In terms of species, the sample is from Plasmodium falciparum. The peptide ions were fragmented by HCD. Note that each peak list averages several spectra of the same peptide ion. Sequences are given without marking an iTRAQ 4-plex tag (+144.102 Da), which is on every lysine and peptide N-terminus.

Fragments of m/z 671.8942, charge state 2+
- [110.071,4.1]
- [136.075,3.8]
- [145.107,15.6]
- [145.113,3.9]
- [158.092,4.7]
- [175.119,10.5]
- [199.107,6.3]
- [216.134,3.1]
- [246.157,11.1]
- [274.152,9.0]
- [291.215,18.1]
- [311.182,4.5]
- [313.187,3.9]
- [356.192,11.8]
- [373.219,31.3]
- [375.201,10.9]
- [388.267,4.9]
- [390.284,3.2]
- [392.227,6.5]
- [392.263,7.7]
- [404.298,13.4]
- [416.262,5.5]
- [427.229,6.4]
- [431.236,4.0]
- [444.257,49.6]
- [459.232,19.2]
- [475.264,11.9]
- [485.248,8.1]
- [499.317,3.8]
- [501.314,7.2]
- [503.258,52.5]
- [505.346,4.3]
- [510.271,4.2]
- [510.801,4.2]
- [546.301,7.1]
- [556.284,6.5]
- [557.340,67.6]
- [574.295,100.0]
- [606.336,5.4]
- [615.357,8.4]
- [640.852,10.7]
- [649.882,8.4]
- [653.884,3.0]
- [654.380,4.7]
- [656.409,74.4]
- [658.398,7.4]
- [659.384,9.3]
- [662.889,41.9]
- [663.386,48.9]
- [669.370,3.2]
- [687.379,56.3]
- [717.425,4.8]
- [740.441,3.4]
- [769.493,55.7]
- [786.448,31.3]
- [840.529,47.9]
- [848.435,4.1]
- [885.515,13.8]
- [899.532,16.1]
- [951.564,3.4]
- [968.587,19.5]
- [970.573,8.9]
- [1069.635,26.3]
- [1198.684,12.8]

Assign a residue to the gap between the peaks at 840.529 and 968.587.
It works out to 128.058, which fits glutamine (Q) (residue mass 128.059).

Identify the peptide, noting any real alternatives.
ETQALVLAPTR
Reliability: 0.99

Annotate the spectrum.
| m/z | ion |
|---|---|
| 145.11 | whole tag |
| 158.09 | y1-NH3 |
| 175.12 | y1 |
| 199.11 | int. PT |
| 246.16 | a1 |
| 274.15 | b1 |
| 313.19 | int. QAL |
| 356.19 | y3-NH3 |
| 373.22 | y3 |
| 375.20 | b2 |
| 427.23 | y4-NH3 |
| 444.26 | y4 |
| 475.26 | a3 |
| 485.25 | b3-H2O |
| 503.26 | b3 |
| 546.30 | a4 |
| 556.28 | b4-H2O |
| 557.34 | y5 |
| 574.30 | b4 |
| 656.41 | y6 |
| 659.38 | a5 |
| 662.89 | prec-H2O^2+ |
| 663.39 | prec-NH3^2+ |
| 669.37 | b5-H2O |
| 687.38 | b5 |
| 769.49 | y7 |
| 786.45 | b6 |
| 840.53 | y8 |
| 899.53 | b7 |
| 951.56 | y9-NH3 |
| 968.59 | y9 |
| 970.57 | b8 |
| 1069.64 | y10 |